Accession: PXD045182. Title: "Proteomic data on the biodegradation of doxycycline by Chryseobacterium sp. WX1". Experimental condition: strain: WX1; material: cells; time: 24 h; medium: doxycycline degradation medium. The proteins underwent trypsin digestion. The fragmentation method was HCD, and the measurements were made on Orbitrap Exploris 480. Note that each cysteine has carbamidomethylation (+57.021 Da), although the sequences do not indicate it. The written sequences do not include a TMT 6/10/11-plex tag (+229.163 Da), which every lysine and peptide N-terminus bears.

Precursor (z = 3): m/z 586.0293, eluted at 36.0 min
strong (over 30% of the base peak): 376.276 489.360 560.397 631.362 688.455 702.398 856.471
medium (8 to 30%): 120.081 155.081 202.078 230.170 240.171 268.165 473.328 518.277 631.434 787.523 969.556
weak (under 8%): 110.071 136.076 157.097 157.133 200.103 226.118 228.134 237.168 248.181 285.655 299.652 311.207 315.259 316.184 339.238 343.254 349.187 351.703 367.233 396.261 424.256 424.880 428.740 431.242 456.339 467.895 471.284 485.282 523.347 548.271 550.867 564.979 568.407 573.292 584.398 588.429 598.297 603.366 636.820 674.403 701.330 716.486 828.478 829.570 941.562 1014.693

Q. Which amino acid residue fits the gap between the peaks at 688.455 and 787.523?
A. Observed 99.068, residue mass 99.068, matched to valine (V).

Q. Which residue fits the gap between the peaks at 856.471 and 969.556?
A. Observed difference: 113.085. Matching residue: leucine or isoleucine (L/I). Residue mass: 113.084.

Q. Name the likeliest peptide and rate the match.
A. SNSLAPGIVGAALK - 0.99

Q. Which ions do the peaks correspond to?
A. 376.276 = y1, 489.360 = y2, 560.397 = y3, 631.434 = y4, 688.455 = y5, 787.523 = y6, 431.242 = b2, 518.277 = b3, 631.362 = b4, 702.398 = b5, 856.471 = b7, 969.556 = b8, 603.366 = a4, 674.403 = a5, 828.478 = a7, 941.562 = a8, 155.081 = internal PG, 157.097 = internal VG, 200.103 = internal GAA, 226.118 = internal APG, 228.134 = internal VGA, 268.165 = internal PGI, 367.233 = internal PGIV, 424.256 = internal PGIVG, 230.170 = tag ion

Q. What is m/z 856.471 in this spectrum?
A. The peak at m/z 856.471 is the ion b7, which here means the first 7 residues (SNSLAPG), charge 1+.

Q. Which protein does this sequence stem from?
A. 2-amino-3-ketobutyrate coenzyme A ligase (kbl, A0A0N1KTB3, Chryseobacterium indologenes), residues 274 to 287 (not unique: other genes encoding it, 1).

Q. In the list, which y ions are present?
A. y1, y2, y3, y4, y5 and y6.